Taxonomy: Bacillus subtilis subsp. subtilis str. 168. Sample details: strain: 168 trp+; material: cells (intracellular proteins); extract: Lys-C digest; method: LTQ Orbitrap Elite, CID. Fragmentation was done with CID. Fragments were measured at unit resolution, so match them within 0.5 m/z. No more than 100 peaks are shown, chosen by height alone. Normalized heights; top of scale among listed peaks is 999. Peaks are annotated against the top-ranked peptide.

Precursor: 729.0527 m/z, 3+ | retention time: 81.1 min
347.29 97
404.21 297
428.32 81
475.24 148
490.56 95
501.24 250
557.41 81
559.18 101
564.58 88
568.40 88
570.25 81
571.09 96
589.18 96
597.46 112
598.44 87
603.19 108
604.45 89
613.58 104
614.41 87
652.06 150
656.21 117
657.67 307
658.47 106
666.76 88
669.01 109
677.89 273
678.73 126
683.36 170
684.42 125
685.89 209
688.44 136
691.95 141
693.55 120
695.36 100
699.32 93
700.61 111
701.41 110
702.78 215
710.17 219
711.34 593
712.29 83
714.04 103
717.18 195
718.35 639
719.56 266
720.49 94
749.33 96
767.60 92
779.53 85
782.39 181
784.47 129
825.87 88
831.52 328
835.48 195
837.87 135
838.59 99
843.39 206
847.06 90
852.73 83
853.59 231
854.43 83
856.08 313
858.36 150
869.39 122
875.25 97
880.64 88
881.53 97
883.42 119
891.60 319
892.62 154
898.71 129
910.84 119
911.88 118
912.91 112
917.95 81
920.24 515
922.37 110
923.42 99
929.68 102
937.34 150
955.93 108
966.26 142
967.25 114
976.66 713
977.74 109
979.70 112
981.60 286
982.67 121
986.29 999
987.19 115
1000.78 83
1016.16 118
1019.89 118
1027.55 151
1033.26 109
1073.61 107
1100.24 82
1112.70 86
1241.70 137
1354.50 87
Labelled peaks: 347.29 y3, 404.21 y4, 475.24 y5, 570.25 b5, 604.45 y6, 666.76 y13^2, 677.89 b13^2, 683.36 b6, 718.35 y7, 782.39 b7, 831.52 y8, 835.48 b8-H2O, 856.08 b16^2, 891.60 b17^2, 920.24 b18^2, 976.66 b19^2, 981.60 b10, 982.67 b10 13C, 986.29 y19^2, 1073.61 y10, 1241.70 b12
Match: LTPEQ[Deamidated]IVAGAMELLNEAGISK [0.95]
Modified residues: deamidation on Q5; Formula: C95H161N23O33S; Matched intensity: 38%; Bonds covered: 15 of 20; Measured neutral mass: 2184.136 Da; Residues the ladder does not order: L1-T2, P3-Q5, G9-A10, S20-K21